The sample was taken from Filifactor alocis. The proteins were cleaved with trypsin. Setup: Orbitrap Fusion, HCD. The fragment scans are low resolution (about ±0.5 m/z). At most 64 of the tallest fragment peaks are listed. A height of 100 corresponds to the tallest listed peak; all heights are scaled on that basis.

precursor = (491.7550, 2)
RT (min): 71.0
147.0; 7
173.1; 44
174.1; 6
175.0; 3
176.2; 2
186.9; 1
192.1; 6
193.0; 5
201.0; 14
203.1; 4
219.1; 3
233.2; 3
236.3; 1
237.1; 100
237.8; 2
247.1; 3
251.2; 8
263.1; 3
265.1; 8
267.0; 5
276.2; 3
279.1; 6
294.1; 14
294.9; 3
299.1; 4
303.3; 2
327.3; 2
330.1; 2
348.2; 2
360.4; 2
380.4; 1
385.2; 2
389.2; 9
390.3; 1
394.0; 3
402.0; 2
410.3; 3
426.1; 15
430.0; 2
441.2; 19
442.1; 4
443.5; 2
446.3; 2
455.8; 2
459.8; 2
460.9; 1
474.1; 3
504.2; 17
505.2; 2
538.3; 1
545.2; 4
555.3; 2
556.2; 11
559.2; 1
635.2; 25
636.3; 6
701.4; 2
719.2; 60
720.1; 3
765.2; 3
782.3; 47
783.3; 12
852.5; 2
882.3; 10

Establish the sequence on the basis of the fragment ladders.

Precursor: m/z 491.7550; charge: 2+; neutral mass: 981.495 Da.

Beginning at water plus a proton (19.018), read the y ions from the C-terminus:
y1 175.0: +156.0 = R
y2 276.2: +101.2 = T
y3 389.2: +113.0 = L/I
y4 504.2: +115.0 = D
y5 635.2: +131.0 = M
y6 782.3: +147.1 = F
The last y ion falls 200.2 short of MH+, which corresponds to a gap consistent with A + E, or L/I + S, or T + V

b series, N-terminal residue first, counted from a proton (1.007):
b2 201.0: +200.0 = a gap consistent with A + E, or L/I + S, or T + V
b3 348.2: +147.2 = F

Putting the steps together: [gap 200.0]FMDLTR. This is not a full sequence. Mass does not tell L from I, so L stands for either.

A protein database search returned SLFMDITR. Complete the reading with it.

The gap of 200.0 is SL, calculated 200.116.
The whole peptide comes to 981.495 Da, against 981.495 measured.

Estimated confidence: 0.99
Ion assignments: 173.1 a2; 175.0 y1; 201.0 b2; 276.2 y2; 330.1 b3-H2O; 348.2 b3; 389.2 y3; 390.3 y3 iso1; 504.2 y4; 505.2 y4 iso1; 635.2 y5; 636.3 y5 iso1; 765.2 y6-NH3; 782.3 y6; 783.3 y6 iso1